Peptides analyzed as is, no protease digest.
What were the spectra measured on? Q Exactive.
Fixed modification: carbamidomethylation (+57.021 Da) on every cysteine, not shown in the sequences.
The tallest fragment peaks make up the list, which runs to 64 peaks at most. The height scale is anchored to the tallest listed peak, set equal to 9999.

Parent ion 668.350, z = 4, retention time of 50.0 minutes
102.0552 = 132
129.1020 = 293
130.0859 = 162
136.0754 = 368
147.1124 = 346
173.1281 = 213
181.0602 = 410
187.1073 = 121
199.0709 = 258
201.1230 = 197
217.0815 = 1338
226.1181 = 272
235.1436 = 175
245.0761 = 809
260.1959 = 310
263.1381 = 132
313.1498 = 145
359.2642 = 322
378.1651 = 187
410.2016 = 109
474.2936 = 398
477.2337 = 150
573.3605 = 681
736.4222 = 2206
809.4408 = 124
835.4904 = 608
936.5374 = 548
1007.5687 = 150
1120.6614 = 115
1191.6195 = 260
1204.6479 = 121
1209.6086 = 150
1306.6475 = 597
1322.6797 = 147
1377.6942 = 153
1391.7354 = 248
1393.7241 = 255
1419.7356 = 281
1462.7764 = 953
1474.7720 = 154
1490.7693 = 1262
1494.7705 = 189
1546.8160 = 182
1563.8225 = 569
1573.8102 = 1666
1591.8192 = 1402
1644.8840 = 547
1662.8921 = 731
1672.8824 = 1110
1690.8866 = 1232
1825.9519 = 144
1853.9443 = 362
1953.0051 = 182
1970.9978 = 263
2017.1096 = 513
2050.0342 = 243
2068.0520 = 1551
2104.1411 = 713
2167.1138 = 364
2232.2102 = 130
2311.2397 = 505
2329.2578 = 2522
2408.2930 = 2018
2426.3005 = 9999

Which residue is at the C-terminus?
Lysine, symbol K.

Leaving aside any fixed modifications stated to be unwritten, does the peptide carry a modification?
No.

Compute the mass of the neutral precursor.
2669.371 Da, the result of (m/z minus 1.00728) times 4.

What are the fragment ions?
- y1 +K, 147.1124
- y2 +L, 260.1959
- y3 +V, 359.2642
- y4 +D, 474.2936
- y5 +V, 573.3605
- y6 +Y, 736.4222
- y7 +V, 835.4904
- y8 +T, 936.5374
- y9 +A, 1007.5687
- y10 +L, 1120.6614
- y17, 2017.1096
- y18 +S, 2104.1411
- y19 +Q, 2232.2102
- y20 +P, 2329.2578
- y21 +P, 2426.3005
- y21³⁺, 809.4408
- b2 +DE, 245.0761
- y1-H2O, 129.1020
- y1-NH3, 130.0859
- y20-H2O, 2311.2397
- y21-H2O, 2408.2930
- y21-H2O²⁺, 1204.6479
- a2, 217.0815
- int TV-CO, 173.1281
- int TV, 201.1230
- int PQ, 226.1181
- int VY-CO, 235.1436
- int VY, 263.1381
- int PQS, 313.1498
- int YVD, 378.1651
- int PPQS, 410.2016
- int VYVD, 477.2337
- immonium E, 102.0552
- immonium Y, 136.0754

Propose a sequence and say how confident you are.
DEPPQSPWDRVKDLATVYVDVLK
Probability: 0.99

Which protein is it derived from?
Apolipoprotein A-I (APOA1, P02647), residues 25 to 47.

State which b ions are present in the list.
b2.